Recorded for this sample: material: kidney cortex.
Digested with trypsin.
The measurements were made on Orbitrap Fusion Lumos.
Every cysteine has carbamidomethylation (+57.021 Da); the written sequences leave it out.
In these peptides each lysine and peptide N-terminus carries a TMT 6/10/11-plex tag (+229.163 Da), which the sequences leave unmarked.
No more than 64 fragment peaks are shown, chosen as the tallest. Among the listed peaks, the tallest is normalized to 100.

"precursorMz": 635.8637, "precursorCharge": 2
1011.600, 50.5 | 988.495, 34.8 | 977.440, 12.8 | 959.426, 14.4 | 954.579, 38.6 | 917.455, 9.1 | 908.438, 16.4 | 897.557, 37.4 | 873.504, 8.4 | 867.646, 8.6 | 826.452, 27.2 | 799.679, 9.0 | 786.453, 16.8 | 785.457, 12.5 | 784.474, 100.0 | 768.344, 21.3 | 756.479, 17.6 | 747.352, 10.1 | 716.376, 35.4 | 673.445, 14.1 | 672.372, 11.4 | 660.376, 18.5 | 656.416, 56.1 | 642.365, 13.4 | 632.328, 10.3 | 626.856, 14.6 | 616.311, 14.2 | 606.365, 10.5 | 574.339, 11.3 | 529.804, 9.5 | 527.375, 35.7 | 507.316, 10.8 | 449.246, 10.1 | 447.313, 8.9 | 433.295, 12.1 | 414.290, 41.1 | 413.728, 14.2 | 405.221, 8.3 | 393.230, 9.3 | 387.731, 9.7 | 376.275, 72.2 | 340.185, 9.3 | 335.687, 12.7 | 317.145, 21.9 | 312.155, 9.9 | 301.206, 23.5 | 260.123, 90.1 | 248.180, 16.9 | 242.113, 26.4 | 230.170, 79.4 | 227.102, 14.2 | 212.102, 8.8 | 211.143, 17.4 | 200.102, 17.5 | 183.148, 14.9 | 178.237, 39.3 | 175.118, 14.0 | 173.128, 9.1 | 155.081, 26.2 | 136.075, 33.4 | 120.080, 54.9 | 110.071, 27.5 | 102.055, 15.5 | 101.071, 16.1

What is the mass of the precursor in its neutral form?
First m/z − 1.00728, then × 2: 1269.713 Da.

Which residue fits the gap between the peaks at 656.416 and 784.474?
The separation is 128.058, consistent with glutamine (Q) at residue mass 128.059.

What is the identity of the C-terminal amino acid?
Serine, written S.

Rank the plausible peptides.
ALLEQLGGPGS
Probability: 99%

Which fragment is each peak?
  260.123 y3
  317.145 y4
  301.206 b1
  414.290 b2
  527.375 b3
  656.416 b4
  784.474 b5
  897.557 b6
  954.579 b7
  1011.600 b8
  242.113 y3-H2O
  756.479 a5
  626.856 precursor-H2O 2+
  212.102 GGP internal
  101.071 Q immonium
  102.055 E immonium
  230.170 tag ion

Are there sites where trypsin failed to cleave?
None present.

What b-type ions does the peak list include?
b1, b2, b3, b4, b5, b6, b7 and b8.

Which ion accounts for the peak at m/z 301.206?
It is b1 at m/z 301.206: the first residue (A), charge 1+.